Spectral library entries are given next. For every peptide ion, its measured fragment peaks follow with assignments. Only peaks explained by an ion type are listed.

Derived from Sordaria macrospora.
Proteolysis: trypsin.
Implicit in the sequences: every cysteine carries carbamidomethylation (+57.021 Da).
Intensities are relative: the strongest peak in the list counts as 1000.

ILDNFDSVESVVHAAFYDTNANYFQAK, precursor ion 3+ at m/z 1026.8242
218.149 : 262 y2
227.175 : 735 b2
280.140 : 68 int(HAA)
298.139 : 161 int(SVE-H2O)
316.151 : 78 int(SVE)
328.198 : 152 y3-H2O
329.182 : 205 y3-NH3
342.202 : 420 b3
343.161 : 182 int(LDN)
346.208 : 337 y3
377.144 : 401 int(DNF)
439.216 : 93 b4-NH3
456.245 : 167 b4
490.226 : 180 int(LDNF)
492.172 : 204 int(DNFD)
493.275 : 680 y4
575.313 : 71 a5
586.287 : 98 b5-NH3
603.311 : 221 b5
656.338 : 421 y5
718.336 : 116 b6
770.382 : 476 y6
841.414 : 564 y7
880.893 : 190 y15²⁺
955.456 : 313 y8
1056.511 : 987 y9
1119.510 : 80 b20²⁺
1171.533 : 638 y10
1334.592 : 844 y11
1481.678 : 477 y12
1623.733 : 1000 y14
2174.993 : 440 y19
2459.083 : 339 y22-NH3
2623.177 : 398 y23
Probability correct: 0.99